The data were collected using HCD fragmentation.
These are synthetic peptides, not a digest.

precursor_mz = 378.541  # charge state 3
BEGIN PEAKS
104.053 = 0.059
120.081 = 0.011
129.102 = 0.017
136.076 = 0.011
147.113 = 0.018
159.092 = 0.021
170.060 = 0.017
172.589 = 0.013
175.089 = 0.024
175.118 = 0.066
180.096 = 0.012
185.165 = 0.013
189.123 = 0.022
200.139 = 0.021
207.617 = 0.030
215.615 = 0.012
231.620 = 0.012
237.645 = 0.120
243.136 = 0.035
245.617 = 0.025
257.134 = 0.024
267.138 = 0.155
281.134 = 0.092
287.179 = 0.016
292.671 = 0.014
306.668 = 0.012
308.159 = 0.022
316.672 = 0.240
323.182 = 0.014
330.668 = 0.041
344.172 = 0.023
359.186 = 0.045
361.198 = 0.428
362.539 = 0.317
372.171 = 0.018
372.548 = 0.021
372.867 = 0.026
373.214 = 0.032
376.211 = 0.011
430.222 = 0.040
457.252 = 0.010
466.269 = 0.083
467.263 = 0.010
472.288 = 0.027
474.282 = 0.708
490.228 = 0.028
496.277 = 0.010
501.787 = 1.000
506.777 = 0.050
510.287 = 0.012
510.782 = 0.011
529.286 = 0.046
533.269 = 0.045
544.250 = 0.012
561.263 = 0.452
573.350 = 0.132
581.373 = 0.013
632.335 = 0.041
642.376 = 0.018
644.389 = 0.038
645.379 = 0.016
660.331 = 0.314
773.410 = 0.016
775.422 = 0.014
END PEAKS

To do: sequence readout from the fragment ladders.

Since the precursor at m/z 378.541 has charge 3+, its neutral mass is 1132.601 Da.

Reading from the C-terminal end, the y series starts at water plus a proton (19.018):
y1 175.118: +156.100 = R
y2 361.198: +186.080 = W
y3 474.282: +113.084 = L/I
y4 573.350: +99.068 = V
y5 644.389: +71.039 = A
y6 775.422: +131.033 = M
What is left from the last y ion to MH+: 358.19 = an unread stretch

Stepping through the b ions from the N-terminus, beginning from a proton (1.007):
b? 359.186: +358.179 = an unread stretch
b? 490.228: +131.042 = M
b? 561.263: +71.035 = A
b? 660.331: +99.068 = V
b? 773.410: +113.079 = L/I
Spacing between the final b ion and MH+ minus water: 342.19 = possibly R + W

Partial sequence: [gap 358.179]MAVLWR. Each L may be isoleucine.

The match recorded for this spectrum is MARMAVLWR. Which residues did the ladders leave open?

Gap 358.179 -> MAR (358.179)
Peptide mass: 1132.600 Da (calculated).

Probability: 99%
Peak assignments: 104.053 immonium M; 159.092 immonium W; 172.589 y2-NH3 2+; 175.089 a2; 175.118 y1; 180.096 b3 2+; 237.645 y3 2+; 245.617 b4 2+; 281.134 b5 2+; 287.179 y4 2+; 330.668 b6 2+; 344.172 y2-NH3; 359.186 b3; 361.198 y2; 372.867 precursor-NH3 3+; 430.222 ARMA internal; 457.252 y3-NH3; 466.269 y7 2+; 474.282 y3; 490.228 b4; 501.787 y8 2+; 533.269 a5; 561.263 b5; 573.350 y4; 632.335 a6; 644.389 y5; 660.331 b6; 773.410 b7; 775.422 y6